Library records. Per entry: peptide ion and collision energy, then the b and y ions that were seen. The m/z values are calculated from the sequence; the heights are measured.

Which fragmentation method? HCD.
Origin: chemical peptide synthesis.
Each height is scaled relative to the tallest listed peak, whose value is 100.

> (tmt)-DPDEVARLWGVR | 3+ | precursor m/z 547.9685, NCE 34
175.119: 29% y1
274.187: 1% y2
331.209: 7% y3
345.197: 46% b1
429.259: 1% y7²⁺
442.250: 2% b2
478.793: 30% y8²⁺
506.767: 11% b7²⁺
517.288: 11% y4
543.314: 100% y9²⁺
557.277: 49% b3
563.309: 3% b8²⁺
630.372: 11% y5
649.354: 98% y11²⁺
656.348: 5% b9²⁺
684.859: 25% b10²⁺
686.319: 26% b4
734.393: 22% b11²⁺
785.388: 6% b5
856.425: 1% b6

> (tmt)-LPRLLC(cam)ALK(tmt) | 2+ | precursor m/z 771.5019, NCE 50
343.254: 100% b1
376.276: 24% y1
440.307: 3% b2
489.360: 9% y2
560.397: 7% y3
596.408: 12% b3
709.492: 2% b4
720.428: 8% y4
822.576: 2% b5
833.512: 3% y5
946.596: 3% y6
982.607: 2% b6
1053.644: 2% b7
1199.750: 1% y8

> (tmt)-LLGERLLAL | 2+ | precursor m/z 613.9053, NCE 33
132.102: 14% y1
203.139: 38% y2
316.223: 6% y3
343.254: 87% b1
399.755: 66% b5²⁺
456.297: 8% b6²⁺
456.338: 31% b2
512.839: 58% b7²⁺
548.358: 100% b8²⁺
585.408: 35% y5
642.402: 32% b4
714.451: 4% y6
771.472: 35% y7
884.556: 62% y8
1024.672: 4% b7
1095.709: 3% b8

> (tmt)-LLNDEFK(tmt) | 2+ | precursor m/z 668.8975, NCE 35
343.254: 100% b1
376.276: 42% y1
456.338: 45% b2
523.344: 45% y2
570.381: 20% b3
652.387: 70% y3
685.408: 79% b4
767.414: 21% y4
814.451: 28% b5
881.457: 35% y5
961.519: 11% b6
994.541: 44% y6

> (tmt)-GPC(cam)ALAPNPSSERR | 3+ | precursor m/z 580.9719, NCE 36
166.114: 38% y2²⁺
175.119: 29% y1
287.192: 7% b1
331.220: 10% y2
366.193: 33% y6²⁺
423.215: 5% y7²⁺
471.741: 71% y8²⁺
507.260: 14% y9²⁺
544.275: 19% b3
547.295: 5% y4
563.802: 2% y10²⁺
599.320: 2% y11²⁺
615.312: 100% b4
634.327: 5% y5
727.862: 7% y13²⁺
728.396: 74% b5
731.379: 29% y6
783.898: 12% b13²⁺
799.433: 79% b6
845.422: 7% y7
942.475: 29% y8
1010.529: 12% b8
1013.512: 5% y9
1410.688: 5% b12

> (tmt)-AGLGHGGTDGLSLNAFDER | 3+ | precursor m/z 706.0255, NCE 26
175.119: 12% y1
304.162: 65% y2
333.200: 32% b5²⁺
361.711: 30% b6²⁺
390.222: 26% b7²⁺
419.188: 7% y3
440.746: 27% b8²⁺
471.313: 4% b3
498.259: 100% b9²⁺
526.770: 62% b10²⁺
528.334: 19% b4
566.257: 12% y4
583.312: 78% b11²⁺
626.828: 41% b12²⁺
637.294: 15% y5
665.393: 21% b5
683.370: 15% b13²⁺
722.415: 3% b6
726.342: 7% y14²⁺
740.391: 23% b14²⁺
751.337: 37% y6
775.910: 22% b15²⁺
794.871: 6% y15²⁺
849.444: 6% b16²⁺
864.421: 23% y7
880.484: 2% b8
906.958: 33% b17²⁺
951.453: 57% y8
971.479: 4% b18²⁺
1064.537: 8% y9
1121.559: 23% y10
1165.616: 3% b11
1236.585: 11% y11
1337.633: 3% y12
1394.655: 3% y13
1451.676: 7% y14

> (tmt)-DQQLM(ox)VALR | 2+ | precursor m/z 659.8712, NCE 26
175.119: 100% y1
288.203: 6% y2
345.197: 84% b1
359.240: 15% y3
458.309: 7% y4
473.256: 16% b2
601.314: 26% b3
714.398: 38% b4
718.428: 10% y6
846.487: 10% y7
861.434: 31% b5
960.502: 24% b6
974.545: 47% y8
1031.539: 37% b7
1144.623: 45% b8

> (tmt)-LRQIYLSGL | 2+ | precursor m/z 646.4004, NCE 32
132.102: 26% y1
189.123: 39% y2
276.155: 39% y3
343.254: 5% b1
370.753: 19% b4²⁺
389.239: 8% y4
452.284: 72% b5²⁺
499.355: 6% b2
508.826: 100% b6²⁺
552.342: 98% b7²⁺
580.853: 69% b8²⁺
627.414: 3% b3
740.498: 7% b4
903.561: 12% b5
949.547: 2% y8
1016.645: 14% b6
1103.677: 5% b7
1160.699: 3% b8

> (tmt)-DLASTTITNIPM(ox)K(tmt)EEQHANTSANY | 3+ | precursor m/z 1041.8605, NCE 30
182.081: 5% y1
296.124: 18% y2
345.197: 64% b1
458.281: 36% b2
529.318: 45% b3
555.241: 9% y5
616.350: 36% b4
669.284: 14% y6
717.398: 41% b5
740.321: 9% y7
810.894: 18% y12²⁺
818.446: 91% b6
877.380: 27% y8
931.029: 18% b13²⁺
931.530: 82% b7
932.938: 55% y14²⁺
995.550: 23% b14²⁺
1032.578: 45% b8
1060.072: 45% b15²⁺
1124.101: 50% b16²⁺
1146.620: 100% b9
1192.630: 32% b17²⁺
1228.149: 18% b18²⁺
1259.704: 73% b10
1620.781: 14% y12
1864.870: 14% y14

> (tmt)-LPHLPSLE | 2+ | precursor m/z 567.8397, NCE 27
148.060: 2% y1
261.145: 12% y2
343.254: 15% b1
345.729: 22% b4²⁺
348.177: 4% y3
394.255: 8% b5²⁺
437.771: 25% b6²⁺
440.307: 1% b2
445.229: 100% y4
494.313: 18% b7²⁺
558.313: 12% y5
577.366: 38% b3
690.450: 99% b4
792.425: 3% y7
874.535: 2% b6